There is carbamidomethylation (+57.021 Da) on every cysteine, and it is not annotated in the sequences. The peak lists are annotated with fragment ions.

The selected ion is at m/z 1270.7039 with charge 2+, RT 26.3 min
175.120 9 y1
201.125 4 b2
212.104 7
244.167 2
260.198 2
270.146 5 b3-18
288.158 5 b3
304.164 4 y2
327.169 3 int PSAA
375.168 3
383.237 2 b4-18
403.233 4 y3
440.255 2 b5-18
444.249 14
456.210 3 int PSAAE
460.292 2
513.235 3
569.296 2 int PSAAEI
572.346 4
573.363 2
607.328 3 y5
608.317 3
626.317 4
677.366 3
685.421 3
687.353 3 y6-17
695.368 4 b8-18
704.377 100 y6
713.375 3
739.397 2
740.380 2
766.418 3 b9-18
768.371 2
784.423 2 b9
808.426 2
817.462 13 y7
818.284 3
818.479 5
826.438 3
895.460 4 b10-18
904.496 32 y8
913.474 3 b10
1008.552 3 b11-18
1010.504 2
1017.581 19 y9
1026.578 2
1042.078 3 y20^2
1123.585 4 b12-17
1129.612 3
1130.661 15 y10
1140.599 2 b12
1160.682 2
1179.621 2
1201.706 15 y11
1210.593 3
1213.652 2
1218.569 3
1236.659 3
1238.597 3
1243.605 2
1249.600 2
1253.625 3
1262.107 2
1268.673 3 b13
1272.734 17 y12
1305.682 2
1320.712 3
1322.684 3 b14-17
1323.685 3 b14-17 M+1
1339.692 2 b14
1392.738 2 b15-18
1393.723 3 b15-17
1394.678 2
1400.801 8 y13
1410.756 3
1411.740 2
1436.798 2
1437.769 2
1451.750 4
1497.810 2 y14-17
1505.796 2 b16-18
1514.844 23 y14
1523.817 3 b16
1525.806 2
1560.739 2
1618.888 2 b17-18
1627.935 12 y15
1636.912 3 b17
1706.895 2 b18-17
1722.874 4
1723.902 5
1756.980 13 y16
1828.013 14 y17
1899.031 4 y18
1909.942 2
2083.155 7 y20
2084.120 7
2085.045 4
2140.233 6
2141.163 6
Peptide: SLSLGPSAAEINQAALLSIPGFVER, probability 99%
Modified residues: none
Chemical formula: C113H186N30O36
Calculated monoisotopic mass: 2539.3646 Da
Cleavages seen: 20 of 24
Species: Homo sapiens
Observed mass: 2539.393 Da

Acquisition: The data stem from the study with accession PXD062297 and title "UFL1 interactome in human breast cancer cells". The sample is from Homo sapiens. Recorded for this sample: strain: MDA-MB-231; material: cells; genotype: stable expression of Flag-UFL1; treatment: MG132; anti-Flag pull-down of Flag-UFL1; time: 6 h MG132; extract: anti-Flag immunoprecipitate, in-gel tryptic digest. The enzyme used for digestion was trypsin. Peptides were fragmented with HCD and the spectra were recorded on Q Exactive.